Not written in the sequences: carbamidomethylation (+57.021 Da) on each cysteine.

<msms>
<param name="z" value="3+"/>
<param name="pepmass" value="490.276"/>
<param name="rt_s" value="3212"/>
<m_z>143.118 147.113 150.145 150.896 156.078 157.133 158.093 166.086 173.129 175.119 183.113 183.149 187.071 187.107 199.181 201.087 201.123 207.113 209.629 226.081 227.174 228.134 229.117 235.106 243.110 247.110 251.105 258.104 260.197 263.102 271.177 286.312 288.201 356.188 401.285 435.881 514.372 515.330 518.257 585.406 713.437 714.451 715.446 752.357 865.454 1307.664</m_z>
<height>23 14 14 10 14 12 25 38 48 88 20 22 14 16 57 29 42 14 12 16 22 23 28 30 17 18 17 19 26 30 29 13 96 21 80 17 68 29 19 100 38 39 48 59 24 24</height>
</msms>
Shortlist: {"INQAAGEAEAILLR": "99%"}
Calculated mass: 1467.8045 Da
Explained intensity: 39%
Cleavages seen: 8 of 13
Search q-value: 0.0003
From protein: Stomatin-like protein 2, mitochondrial (MMYC01_202508, A0A175WDE0)
Position in protein: 292-305
Protein's organism: Madurella mycetomatis
Measured neutral mass: 1467.806 Da
Annotation: 175.119 y1, 288.201 y2, 401.285 y3, 514.372 y4, 585.406 y5, 714.451 y6, 228.134 b2, 356.188 b3, 158.093 y1-NH3, 271.177 y2-NH3

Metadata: This sample is of Madurella mycetomatis origin. Experimental condition: strain: MM55; material: mycelia; treatment: iron limitation; time: 7 days; medium: iron-deplete yeast nitrogen base with glucose and glutamine, pH 6.5; extract: SDS lysate, FASP tryptic digest. Enzyme: trypsin. Run on Q Exactive, fragmented with HCD.